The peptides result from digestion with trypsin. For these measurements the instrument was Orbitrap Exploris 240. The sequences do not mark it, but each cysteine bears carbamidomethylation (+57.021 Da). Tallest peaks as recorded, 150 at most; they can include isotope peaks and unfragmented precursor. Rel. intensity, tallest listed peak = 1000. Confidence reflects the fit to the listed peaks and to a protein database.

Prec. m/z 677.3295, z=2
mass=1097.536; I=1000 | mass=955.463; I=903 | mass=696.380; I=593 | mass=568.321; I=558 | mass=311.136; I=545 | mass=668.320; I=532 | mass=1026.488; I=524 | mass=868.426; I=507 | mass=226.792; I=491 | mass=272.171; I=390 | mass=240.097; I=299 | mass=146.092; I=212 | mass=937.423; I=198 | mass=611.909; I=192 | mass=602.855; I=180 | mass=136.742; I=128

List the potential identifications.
{"QQAASGDQPAQPR": "secure"}

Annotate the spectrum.
y11+ = 1097.54, y9+ = 955.46, y6+ = 696.38, y5+ = 568.32, b3-NH3+ = 311.14, precursor-H2O++ = 668.32, y10+ = 1026.49, y8+ = 868.43, y2+ = 272.17, b2-NH3+ = 240.10

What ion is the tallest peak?
What appears at m/z 1097.536 is y11+, namely the last 11 residues (AASGDQPAQPR), charge 1+.

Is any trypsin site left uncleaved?
None were missed.

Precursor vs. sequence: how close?
The calculated value is m/z 677.3289, and the resulting error is +0.9 ppm.